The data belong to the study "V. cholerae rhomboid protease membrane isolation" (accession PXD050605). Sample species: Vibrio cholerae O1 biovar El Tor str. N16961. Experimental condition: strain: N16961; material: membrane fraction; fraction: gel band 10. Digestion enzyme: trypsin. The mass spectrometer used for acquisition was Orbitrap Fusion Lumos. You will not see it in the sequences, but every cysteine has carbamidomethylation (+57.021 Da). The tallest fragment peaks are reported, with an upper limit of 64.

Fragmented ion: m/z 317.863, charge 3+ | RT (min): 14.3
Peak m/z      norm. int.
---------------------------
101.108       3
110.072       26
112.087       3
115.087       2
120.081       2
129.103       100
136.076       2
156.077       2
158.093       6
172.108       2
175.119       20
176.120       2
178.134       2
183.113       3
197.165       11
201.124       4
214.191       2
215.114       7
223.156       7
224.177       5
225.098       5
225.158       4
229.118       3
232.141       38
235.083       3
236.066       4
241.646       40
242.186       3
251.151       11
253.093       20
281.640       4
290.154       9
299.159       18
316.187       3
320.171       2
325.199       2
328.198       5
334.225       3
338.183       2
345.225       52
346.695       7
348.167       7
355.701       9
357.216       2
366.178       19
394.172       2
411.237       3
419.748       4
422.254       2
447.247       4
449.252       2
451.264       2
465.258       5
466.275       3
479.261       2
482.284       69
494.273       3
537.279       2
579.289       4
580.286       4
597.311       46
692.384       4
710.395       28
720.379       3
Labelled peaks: y1 175.12, y2 232.14, y3 345.23, y4 482.28, y4^2 241.65, y5 597.31, y5^2 299.16, y6 710.40, y6^2 355.70, y7^2 419.75, b2 242.19, y1-17 158.09, y2-17 215.11, y3-17 328.20, y4-17 465.26, y5-17 580.29, y5-18^2 290.15, y6-18 692.38, y6-18^2 346.70, y7-17^2 411.24, b2-18 224.18, b2-17 225.16, a2 214.19, int LD-28 201.12, int HL-28 223.16, int DH-28 225.10, int LD 229.12, int HL 251.15, int DH 253.09, int KLD 357.22, int LDH 366.18, int LDHL 479.26, int KLDH 494.27, imm K 101.11, imm H 110.07, imm R-17 112.09
Rank 1: LKLDHLGR
Assignment confidence: firm, 99%
Elemental formula: C42H74N14O11
Monoisotopic mass: 950.5661 Da
Cleavages seen: 7 of 7
Source protein: Succinate dehydrogenase flavoprotein subunit (VC_2089, Q9KQB1)
Protein positions: 313-320
Protein's organism: Vibrio cholerae
Measured neutral mass: 950.567 Da